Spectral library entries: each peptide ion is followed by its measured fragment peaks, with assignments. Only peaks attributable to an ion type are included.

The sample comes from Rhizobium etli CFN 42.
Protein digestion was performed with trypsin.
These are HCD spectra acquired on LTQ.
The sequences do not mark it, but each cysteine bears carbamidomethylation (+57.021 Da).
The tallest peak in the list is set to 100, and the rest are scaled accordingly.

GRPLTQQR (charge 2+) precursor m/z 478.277
• peak 112.0877 3.2 = Imm-R-17
• peak 157.1095 2.2 = y1-18
• peak 158.0934 4.3 = y1-17
• peak 175.1200 20.3 = y1
• peak 183.1499 2.5 = internal PL-28
• peak 197.1044 45.2 = b2-17
• peak 211.1452 2.7 = internal PL
• peak 214.1310 35.1 = b2
• peak 286.1535 4.2 = y2-17
• peak 303.1790 1.7 = y2
• peak 318.1869 1.2 = b6-18^2
• peak 323.1924 1.0 = y5^2
• peak 362.7098 2.6 = y6-18^2
• peak 371.7160 25.0 = y6^2
• peak 396.2741 1.5 = a4
• peak 424.2688 4.8 = b4
• peak 431.2382 2.6 = y3
• peak 441.2541 3.1 = y7-17^2
• peak 449.7675 2.2 = y7^2
• peak 497.3217 1.1 = a5
• peak 507.3063 2.0 = b5-18
• peak 515.2618 1.4 = y4-17
• peak 525.3171 5.0 = b5
• peak 532.2866 10.4 = y4
• peak 568.3123 1.0 = internal PLTQQ
• peak 625.3846 1.6 = a6
• peak 645.3713 5.1 = y5
• peak 653.3759 9.7 = b6
• peak 724.4177 1.4 = y6-18
• peak 725.3973 5.1 = y6-17
• peak 742.4243 100.0 = y6
• peak 753.4401 5.8 = a7
• peak 764.4078 1.1 = b7-17
• peak 781.4355 11.2 = b7
Assignment confidence: 99%

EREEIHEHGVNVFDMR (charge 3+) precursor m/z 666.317
• peak 110.0719 21.0 = Imm-H
• peak 120.0813 2.1 = Imm-F
• peak 175.1199 17.5 = y1
• peak 239.1148 1.8 = internal HE-28
• peak 267.1102 4.2 = internal HE
• peak 306.1609 100.0 = y2
• peak 397.6964 6.6 = b6^2
• peak 462.2162 8.8 = b7^2
• peak 530.7457 15.3 = b8^2
• peak 537.7636 19.7 = y9^2
• peak 544.2354 8.6 = b4
• peak 550.2511 2.0 = y4-18
• peak 559.2565 18.5 = b9^2
• peak 568.2574 4.2 = y4
• peak 593.2782 1.8 = y10-18^2
• peak 599.7861 3.4 = b10-18^2
• peak 602.2864 4.3 = y10^2
• peak 608.7902 8.5 = b10^2
• peak 623.3034 4.7 = y15^3
• peak 656.8116 4.2 = b11-18^2
• peak 660.3145 13.6 = prec-18^3
• peak 660.6465 22.3 = prec-17^3
• peak 670.8166 1.9 = y11^2
• peak 715.3472 9.6 = b12^2
• peak 727.3578 5.3 = y12^2
• peak 766.3889 3.7 = a6
• peak 781.3684 17.4 = y6
• peak 788.8829 2.0 = b13^2
• peak 794.3827 21.5 = b6
• peak 837.3883 14.5 = b14-18^2
• peak 846.3951 48.6 = b14^2
• peak 880.4349 10.3 = y7
• peak 895.4283 4.7 = a7
• peak 905.4125 3.7 = b7-18
• peak 923.4271 33.7 = b7
• peak 937.4609 46.2 = y8
• peak 1060.4843 3.4 = b8
• peak 1074.5233 14.0 = y9
• peak 1203.5554 3.5 = y10
Assignment confidence: 99%

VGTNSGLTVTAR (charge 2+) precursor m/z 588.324
• peak 129.1024 3.3 = a2
• peak 157.0979 16.0 = b2
• peak 159.0774 6.6 = internal GT
• peak 175.1198 19.6 = y1
• peak 188.1035 1.5 = internal TN-28
• peak 198.0877 3.5 = internal TN-18
• peak 201.1236 1.7 = internal TV
• peak 202.0834 5.9 = internal NS
• peak 216.0989 12.5 = internal TN
• peak 230.1504 1.5 = a3
• peak 240.1352 5.9 = b3-18
• peak 246.1569 10.7 = y2
• peak 255.1095 4.7 = internal GTN-18
• peak 258.1460 15.8 = b3
• peak 259.1050 2.6 = internal NSG
• peak 273.1204 3.4 = internal GTN
• peak 285.1196 2.9 = internal TNS-18
• peak 303.1312 4.4 = internal TNS
• peak 330.1785 3.3 = y3-17
• peak 347.2054 30.1 = y3
• peak 354.1790 8.2 = b4-18
• peak 355.1615 5.7 = b4-17
• peak 360.1527 4.9 = internal GTNS
• peak 372.1910 4.9 = b4
• peak 393.7278 3.9 = y8-18^2
• peak 441.2100 4.7 = b5-18
• peak 446.2741 28.8 = y4
• peak 450.7497 4.9 = y9-18^2
• peak 451.2457 4.1 = y9-17^2
• peak 459.2212 4.8 = b5
• peak 459.7542 2.8 = y9^2
• peak 498.2314 3.4 = b6-18
• peak 501.2749 20.3 = y10-18^2
• peak 529.7850 22.9 = y11-18^2
• peak 547.3220 84.1 = y5
• peak 579.3217 19.2 = prec-18^2
• peak 611.3141 2.7 = b7-18
• peak 660.4064 31.7 = y6
• peak 717.4280 100.0 = y7
• peak 786.4498 8.8 = y8-18
• peak 804.4605 88.8 = y8
• peak 900.4929 2.8 = y9-18
• peak 901.4791 9.3 = y9-17
• peak 918.5038 55.4 = y9
• peak 1002.5248 5.9 = y10-17
• peak 1019.5536 13.2 = y10
• peak 1058.5604 2.9 = y11-18
• peak 1059.5474 9.9 = y11-17
• peak 1076.5734 43.5 = y11
Assignment confidence: 99%